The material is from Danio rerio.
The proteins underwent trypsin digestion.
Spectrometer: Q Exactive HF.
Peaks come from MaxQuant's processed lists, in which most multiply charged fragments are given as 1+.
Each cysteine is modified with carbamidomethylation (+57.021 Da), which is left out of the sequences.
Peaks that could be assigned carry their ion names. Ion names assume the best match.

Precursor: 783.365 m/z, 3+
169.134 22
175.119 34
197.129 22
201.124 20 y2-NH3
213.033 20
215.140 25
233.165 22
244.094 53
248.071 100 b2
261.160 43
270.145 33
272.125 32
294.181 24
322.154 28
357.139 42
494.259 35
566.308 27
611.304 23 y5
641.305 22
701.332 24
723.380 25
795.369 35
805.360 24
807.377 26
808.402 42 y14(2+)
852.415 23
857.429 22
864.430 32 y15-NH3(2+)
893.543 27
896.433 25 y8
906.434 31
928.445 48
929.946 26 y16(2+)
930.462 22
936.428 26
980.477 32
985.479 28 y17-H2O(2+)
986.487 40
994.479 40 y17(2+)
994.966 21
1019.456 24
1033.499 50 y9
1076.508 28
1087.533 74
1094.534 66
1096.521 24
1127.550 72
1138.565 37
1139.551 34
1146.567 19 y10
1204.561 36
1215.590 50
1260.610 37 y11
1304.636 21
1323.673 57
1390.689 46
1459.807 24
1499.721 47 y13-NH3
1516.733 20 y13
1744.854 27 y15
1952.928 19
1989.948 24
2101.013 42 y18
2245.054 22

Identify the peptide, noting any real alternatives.
SCIENEVQQNLHDAVTEYAK
Estimated confidence: 99%
Close rivals: none close

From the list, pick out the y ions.
y5, y8, y9, y10, y11, y13, y14, y15, y16, y17 and y18.

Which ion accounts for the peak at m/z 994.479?
mz=994.479; ion=y17(2+); description=the last 17 residues (ENEVQQNLHDAVTEYAK), charge 2+

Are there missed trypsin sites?
Zero.